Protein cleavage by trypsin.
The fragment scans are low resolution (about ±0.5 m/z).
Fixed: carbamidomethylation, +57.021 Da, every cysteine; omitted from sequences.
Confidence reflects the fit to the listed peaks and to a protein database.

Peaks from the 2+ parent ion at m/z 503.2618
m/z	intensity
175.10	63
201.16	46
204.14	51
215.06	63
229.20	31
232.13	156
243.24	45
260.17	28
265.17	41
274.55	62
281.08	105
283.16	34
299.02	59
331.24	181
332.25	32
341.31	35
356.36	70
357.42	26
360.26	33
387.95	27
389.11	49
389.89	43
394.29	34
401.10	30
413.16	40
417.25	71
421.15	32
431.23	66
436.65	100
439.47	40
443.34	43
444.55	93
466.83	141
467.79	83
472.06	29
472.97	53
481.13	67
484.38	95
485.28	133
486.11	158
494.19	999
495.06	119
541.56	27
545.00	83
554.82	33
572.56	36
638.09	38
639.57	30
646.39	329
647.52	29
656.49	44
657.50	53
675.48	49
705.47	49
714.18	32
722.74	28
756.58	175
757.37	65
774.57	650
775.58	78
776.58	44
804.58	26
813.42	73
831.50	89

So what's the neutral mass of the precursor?
Evaluating 2 × (m/z − 1.00728) gives 1004.509 Da.

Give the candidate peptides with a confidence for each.
ACQTTLGVR
Estimated confidence: 99%
Next best: none

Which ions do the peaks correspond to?
175.10 (y1), 331.24 (y3), 646.39 (y6), 774.57 (y7), 232.13 (b2), 360.26 (b3), 675.48 (b6), 831.50 (b8), 756.58 (y7-H2O), 813.42 (b8-H2O), 204.14 (a2), 494.19 (prec-H2O++), 647.52 (y6 13C), 775.58 (y7 13C)

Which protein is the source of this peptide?
Secreted protein (M408DRAFT_200063, A0A0C3AND5), residues 109 to 117.

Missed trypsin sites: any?
None.

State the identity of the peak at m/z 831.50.
That's b8 at m/z 831.50, in other words the first 8 residues (ACQTTLGV), charge 1+.

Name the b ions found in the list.
b2, b3, b6 and b8.